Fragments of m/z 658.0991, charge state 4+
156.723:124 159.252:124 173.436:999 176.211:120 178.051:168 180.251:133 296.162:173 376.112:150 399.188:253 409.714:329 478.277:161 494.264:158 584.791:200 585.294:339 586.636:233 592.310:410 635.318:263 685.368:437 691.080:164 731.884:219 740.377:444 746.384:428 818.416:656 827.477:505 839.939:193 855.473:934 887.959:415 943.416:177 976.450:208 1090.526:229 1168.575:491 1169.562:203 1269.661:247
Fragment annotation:
y7	746.384
y11	1168.575
y11²⁺	584.791
y12²⁺	635.318
y14²⁺	740.377
y17²⁺	887.959
y17³⁺	592.310
b6	685.368
b8	855.473
a8	827.477
PPT internal	296.162
Interpretation: LRGTQEVAPPTPLTPTSHTANTSPR, probability 90%
PTMs: none | Formula: C112H185N35O38 | Theoretical neutral mass: 2628.3620 Da | Cleavages seen: 6 of 24 | From protein: Casein kinase I isoform delta (Csnk1d, Q9DC28) | Species: Mus musculus | Neutral mass: 2628.367 Da | Residues whose order the peaks leave open: L1-E6, V7-A8, P9-T11, P12-L13, P15-H18, T19-R25

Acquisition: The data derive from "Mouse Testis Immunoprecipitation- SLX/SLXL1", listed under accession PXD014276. The material is from Mus musculus. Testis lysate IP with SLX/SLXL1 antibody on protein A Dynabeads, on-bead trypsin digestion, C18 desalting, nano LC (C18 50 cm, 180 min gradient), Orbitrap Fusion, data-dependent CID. The sample: material: testis lysate; treatment: SLX/SLXL1 antibody immunoprecipitation. The peptides result from digestion with trypsin. Peptide fragmentation: HCD.